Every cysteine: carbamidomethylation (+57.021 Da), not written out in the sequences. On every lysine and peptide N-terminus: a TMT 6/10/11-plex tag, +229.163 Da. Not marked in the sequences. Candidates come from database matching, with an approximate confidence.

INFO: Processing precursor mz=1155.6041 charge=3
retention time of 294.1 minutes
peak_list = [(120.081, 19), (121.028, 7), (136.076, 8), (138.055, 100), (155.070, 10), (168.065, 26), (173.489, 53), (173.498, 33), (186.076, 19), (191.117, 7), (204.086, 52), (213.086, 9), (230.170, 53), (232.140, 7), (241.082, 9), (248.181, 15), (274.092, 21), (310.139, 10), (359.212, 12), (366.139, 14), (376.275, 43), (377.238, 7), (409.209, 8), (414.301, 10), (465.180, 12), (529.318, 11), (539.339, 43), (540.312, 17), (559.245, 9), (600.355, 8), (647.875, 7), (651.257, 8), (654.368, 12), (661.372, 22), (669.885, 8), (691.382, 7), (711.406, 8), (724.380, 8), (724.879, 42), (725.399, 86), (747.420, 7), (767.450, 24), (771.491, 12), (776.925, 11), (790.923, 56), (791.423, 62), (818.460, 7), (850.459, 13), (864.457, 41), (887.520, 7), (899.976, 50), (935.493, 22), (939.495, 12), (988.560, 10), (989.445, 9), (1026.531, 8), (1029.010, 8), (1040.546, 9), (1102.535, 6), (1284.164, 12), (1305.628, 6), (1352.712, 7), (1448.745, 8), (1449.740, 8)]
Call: FSKEEIEQMFAAFPPDVTGN[Deamidated]LDYK
ID confidence: firm
Other candidates: none
Modifications: deamidation on N20
Formula: C151[13C]12H245N30[15N]3O47S
Precursor mass error: +2.2 ppm
Bond coverage: 15 of 23
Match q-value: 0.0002
Neutral mass: 3463.790 Da
Annotated peaks: 120.081 imm F | 136.076 imm Y | 213.086 internal-PD | 230.170 tag ion | 310.139 internal-PPD | 376.275 y1 | 377.238 b1 | 409.209 internal-PPDV | 539.339 y2 | 540.312 b5^2 | 654.368 y3 | 661.372 b7^2 | 724.879 y11^2 | 725.399 b8^2 | 767.450 y4 | 790.923 b9^2 | 791.423 b9^2 13C | 864.457 b10^2 | 899.976 b11^2 | 935.493 b12^2 | 939.495 y6 | 1040.546 y7 | 1448.745 y11 | 1449.740 y11 13C

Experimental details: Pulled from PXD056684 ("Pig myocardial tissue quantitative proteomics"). organism=Sus scrofa domesticus. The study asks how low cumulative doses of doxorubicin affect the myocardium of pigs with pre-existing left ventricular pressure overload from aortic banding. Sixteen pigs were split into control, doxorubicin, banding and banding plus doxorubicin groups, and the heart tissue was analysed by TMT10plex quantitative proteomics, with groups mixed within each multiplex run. Experimental condition: strain: Large White; material: myocardial tissue. The peptides result from digestion with trypsin. How were the spectra acquired? On Orbitrap Fusion, using HCD.